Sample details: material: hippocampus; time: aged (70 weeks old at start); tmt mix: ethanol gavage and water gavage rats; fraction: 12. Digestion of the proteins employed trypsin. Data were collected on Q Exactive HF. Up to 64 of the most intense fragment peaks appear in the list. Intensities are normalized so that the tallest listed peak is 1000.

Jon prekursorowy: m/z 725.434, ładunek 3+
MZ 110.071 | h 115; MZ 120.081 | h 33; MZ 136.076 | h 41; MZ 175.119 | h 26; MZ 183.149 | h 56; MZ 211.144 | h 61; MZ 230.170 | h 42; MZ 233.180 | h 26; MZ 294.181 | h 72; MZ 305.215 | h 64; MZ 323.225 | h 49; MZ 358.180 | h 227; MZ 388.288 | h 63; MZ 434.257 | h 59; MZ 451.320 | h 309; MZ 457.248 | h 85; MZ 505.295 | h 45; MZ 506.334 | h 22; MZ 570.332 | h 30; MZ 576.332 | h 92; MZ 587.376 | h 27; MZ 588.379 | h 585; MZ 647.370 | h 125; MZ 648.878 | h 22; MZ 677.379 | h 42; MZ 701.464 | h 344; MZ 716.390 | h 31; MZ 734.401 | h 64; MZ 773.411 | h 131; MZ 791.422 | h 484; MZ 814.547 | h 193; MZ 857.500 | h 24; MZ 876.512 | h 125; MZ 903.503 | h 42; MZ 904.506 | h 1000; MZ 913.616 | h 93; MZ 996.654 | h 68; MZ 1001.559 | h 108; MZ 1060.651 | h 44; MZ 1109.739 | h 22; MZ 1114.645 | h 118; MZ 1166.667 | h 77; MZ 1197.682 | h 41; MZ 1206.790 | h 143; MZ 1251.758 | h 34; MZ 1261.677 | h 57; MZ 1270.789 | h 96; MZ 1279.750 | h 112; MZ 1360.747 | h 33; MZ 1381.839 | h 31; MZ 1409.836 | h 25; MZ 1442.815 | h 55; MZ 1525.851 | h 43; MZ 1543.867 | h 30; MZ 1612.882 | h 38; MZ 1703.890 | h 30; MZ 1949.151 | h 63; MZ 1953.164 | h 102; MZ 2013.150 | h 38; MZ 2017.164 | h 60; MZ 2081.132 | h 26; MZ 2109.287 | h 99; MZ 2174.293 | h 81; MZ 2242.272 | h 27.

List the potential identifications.
1. (+304.21)-EAAASGLPLM(+15.99)VIIHK(+304.21) (99%)

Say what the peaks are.
y(1) +K(+304.21) (451.320); y(2) +H (588.379); y(3) +I (701.464); y(4) +I (814.547); y(5) +V (913.616); y(6) +M(+15.99) (1060.651); y(7)++ +L (587.376); y(8) +P (1270.789); b(1) +(+304.21)-E (434.257); b(2) +A (505.295); b(3) +A (576.332); b(4) +A (647.370); b(5) +S (734.401); b(6) +G (791.422); b(7) +L (904.506); b(8) +P (1001.559); b(9) +L (1114.645); b(10) +M(+15.99) (1261.677); b(11) +V (1360.747); y(6)-CH4SO (996.654); y(7)-CH4SO (1109.739); y(8)-CH4SO (1206.790); b(5)-H2O (716.390); b(6)-H2O (773.411); b(10)-CH4SO (1197.682); b(12)-CH4SO (1409.836); a(7) (876.512); parent (2174.293); int(LP-CO) (183.149); int(LP) (211.144); int(PLM(+15.99)) (358.180); int(PLM(+15.99)V) (457.248); int(PLM(+15.99)VI) (570.332); immonium H (110.071); tag ion (305.215)

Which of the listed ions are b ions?
b1, b2, b3, b4, b5, b6, b7, b8, b9, b10 and b11.

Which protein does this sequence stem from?
Thioredoxin domain-containing protein 12 (Txndc12, Q498E0), residues 47 to 61.